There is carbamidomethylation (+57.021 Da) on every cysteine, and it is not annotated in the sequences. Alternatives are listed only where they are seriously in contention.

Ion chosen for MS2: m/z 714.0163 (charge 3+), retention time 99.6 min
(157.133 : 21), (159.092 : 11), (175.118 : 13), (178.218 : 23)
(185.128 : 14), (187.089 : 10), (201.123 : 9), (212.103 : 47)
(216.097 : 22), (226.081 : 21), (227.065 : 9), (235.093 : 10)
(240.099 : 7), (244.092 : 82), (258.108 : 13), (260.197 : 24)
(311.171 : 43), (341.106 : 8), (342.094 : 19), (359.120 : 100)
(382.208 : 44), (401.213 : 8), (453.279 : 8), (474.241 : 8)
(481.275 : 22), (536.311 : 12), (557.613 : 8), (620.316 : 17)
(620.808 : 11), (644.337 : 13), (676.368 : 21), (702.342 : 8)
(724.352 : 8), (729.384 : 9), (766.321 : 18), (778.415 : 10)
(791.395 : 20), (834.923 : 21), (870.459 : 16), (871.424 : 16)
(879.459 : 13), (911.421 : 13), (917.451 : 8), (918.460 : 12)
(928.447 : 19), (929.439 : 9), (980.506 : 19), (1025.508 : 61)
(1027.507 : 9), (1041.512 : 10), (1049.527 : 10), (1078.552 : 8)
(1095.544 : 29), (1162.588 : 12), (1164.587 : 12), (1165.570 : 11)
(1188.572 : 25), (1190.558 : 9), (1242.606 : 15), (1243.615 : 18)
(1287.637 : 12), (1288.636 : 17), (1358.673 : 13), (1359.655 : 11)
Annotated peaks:
ion	m/z
y2	260.20
y6	676.37
y7	791.40
y8	928.45
y9	1025.51
y10	1188.57
y11	1287.64
y12	1358.67
y15++	834.92
b2	244.09
b3	359.12
y8-NH3	911.42
b2-H2O	226.08
b2-NH3	227.07
b3-H2O	341.11
b3-NH3	342.09
a2	216.10
PN internal	212.10
PNV internal	311.17
PNVA internal	382.21
PNVAV internal	481.28
PNVAVY internal	644.34
y11 M+1	1288.64
Suggested sequence: NEDIPNVAVYPHN(deam)GMIDLK - high
Mods: deamidation on N13
Molecular formula: C94H146N24O31S
Intensity explained: 57%
Cleavages seen: 11 of 18
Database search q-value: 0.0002

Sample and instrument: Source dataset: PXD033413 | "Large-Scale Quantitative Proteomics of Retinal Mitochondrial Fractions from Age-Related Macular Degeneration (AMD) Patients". Sampled organism(s): Homo sapiens. Proteins were proteolysed with trypsin. MS instrument: Orbitrap Fusion Lumos.